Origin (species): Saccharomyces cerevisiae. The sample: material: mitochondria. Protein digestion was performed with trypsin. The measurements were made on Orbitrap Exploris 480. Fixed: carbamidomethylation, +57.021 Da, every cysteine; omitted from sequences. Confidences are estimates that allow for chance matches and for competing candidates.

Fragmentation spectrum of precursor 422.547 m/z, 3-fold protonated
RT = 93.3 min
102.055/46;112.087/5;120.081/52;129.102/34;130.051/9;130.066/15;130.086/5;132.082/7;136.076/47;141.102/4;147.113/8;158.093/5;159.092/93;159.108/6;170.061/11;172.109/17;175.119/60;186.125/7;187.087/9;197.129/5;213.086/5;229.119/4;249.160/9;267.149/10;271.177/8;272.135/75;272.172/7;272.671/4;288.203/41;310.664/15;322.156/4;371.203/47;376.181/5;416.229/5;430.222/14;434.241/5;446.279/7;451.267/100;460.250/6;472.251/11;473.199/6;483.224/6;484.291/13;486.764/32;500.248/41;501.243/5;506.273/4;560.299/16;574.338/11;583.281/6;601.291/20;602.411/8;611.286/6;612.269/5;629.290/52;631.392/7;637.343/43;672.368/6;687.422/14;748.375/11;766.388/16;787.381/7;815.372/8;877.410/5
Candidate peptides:
  RDVEEWYIR: 0.99
Calculated mass: 1264.6200 Da
Share of listed intensity explained: 65%
Cleavages seen: 7 of 8
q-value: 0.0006
Measured neutral mass: 1264.619 Da
Fragment annotation: 102.055 = imm. E, 112.087 = imm. R-17, 136.076 = imm. Y, 158.093 = y1-17, 159.092 = imm. W, 175.119 = y1, 229.119 = int(VE), 271.177 = y2-17, 272.135 = b2, 288.203 = y2, 310.664 = y4-17(2+), 371.203 = b3, 434.241 = y3-17, 451.267 = y3, 472.251 = a4, 483.224 = b4-17, 500.248 = b4, 601.291 = a5, 612.269 = b5-17, 629.290 = b5, 637.343 = y4, 748.375 = y5-18, 766.388 = y5, 815.372 = b6